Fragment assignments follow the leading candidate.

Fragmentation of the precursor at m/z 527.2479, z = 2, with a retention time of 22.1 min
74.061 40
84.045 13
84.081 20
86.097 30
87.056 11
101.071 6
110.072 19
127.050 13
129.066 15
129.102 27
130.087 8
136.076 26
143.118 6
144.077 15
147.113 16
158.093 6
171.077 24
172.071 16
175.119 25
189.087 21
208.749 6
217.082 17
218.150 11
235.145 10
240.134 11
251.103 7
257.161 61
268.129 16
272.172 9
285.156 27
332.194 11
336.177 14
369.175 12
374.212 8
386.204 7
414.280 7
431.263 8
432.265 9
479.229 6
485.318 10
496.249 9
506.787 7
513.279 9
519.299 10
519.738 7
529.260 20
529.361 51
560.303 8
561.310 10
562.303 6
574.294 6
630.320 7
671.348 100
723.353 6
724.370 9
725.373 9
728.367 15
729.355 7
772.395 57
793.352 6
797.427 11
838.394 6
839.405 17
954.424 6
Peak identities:
  147.113 y1
  218.150 y2
  332.194 y3
  431.263 y4
  560.303 y5
  217.082 b2
  129.102 y1-H2O
  130.087 y1-NH3
  74.061 a1
  189.087 a2
  84.045 E-H2O immonium
  84.081 K-NH3 immonium
  87.056 N immonium
  136.076 Y immonium
Assignment: TDNYEVNAK
Chance of being right: 99%
Explained intensity: 23%
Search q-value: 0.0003
Measured neutral mass: 1052.481 Da

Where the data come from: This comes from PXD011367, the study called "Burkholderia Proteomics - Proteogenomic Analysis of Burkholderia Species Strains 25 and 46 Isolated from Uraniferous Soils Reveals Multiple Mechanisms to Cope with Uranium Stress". The sample under study is from Burkholderia sp. H5.7(2011). Cell pellets lysed in SDS buffer with freeze-thaw and bead beating; SDS-PAGE lanes cut into four sections, in-gel trypsin digestion; nanoLC C18 60 min gradient, Q Exactive HF data-dependent MS/MS; three technical replicates. Cleaved with trypsin.